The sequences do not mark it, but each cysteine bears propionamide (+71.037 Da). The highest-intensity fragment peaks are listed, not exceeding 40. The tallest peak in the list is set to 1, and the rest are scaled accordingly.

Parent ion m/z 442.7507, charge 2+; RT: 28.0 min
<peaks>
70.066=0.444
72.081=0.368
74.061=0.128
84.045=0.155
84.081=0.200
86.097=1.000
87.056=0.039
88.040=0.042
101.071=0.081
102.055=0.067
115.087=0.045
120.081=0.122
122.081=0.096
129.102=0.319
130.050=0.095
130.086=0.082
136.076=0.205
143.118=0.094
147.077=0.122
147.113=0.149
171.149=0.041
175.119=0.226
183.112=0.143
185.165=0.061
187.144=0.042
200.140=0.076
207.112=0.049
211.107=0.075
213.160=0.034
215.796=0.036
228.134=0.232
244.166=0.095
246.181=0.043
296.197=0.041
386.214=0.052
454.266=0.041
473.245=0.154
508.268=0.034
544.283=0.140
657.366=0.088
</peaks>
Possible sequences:
* INLASPNR, 0.99
Matched intensity: 45%
Cleavages seen: 5 of 7
Assigned peaks:
<peaks>
70.066=0.444 = P immonium
72.081=0.368 = ?
74.061=0.128 = ?
84.045=0.155 = ?
84.081=0.200 = ?
86.097=1.000 = L/I immonium
87.056=0.039 = N immonium
88.040=0.042 = ?
101.071=0.081 = ?
102.055=0.067 = ?
115.087=0.045 = ?
120.081=0.122 = ?
122.081=0.096 = ?
129.102=0.319 = ?
130.050=0.095 = ?
130.086=0.082 = ?
136.076=0.205 = ?
143.118=0.094 = ?
147.077=0.122 = ?
147.113=0.149 = ?
171.149=0.041 = ?
175.119=0.226 = y1
183.112=0.143 = ?
185.165=0.061 = ?
187.144=0.042 = ?
200.140=0.076 = a2
207.112=0.049 = ?
211.107=0.075 = b2-17
213.160=0.034 = ?
215.796=0.036 = ?
228.134=0.232 = b2
244.166=0.095 = ?
246.181=0.043 = ?
296.197=0.041 = ?
386.214=0.052 = y3
454.266=0.041 = ?
473.245=0.154 = y4
508.268=0.034 = ?
544.283=0.140 = y5
657.366=0.088 = y6
</peaks>

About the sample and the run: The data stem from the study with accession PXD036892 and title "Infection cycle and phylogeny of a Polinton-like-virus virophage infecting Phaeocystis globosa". The study isolates and characterises a virophage (PgVV-14T) that co-infects the alga Phaeocystis globosa together with the giant virus PgV-14T. Proteomics was done on purified viral particles, a virophage-only lysate, and infected versus control cells at early, middle and late infection (4, 6 and 8 h). Sample details: method: Q Exactive HF. Proteins were proteolysed with trypsin. The fragmentation method was HCD.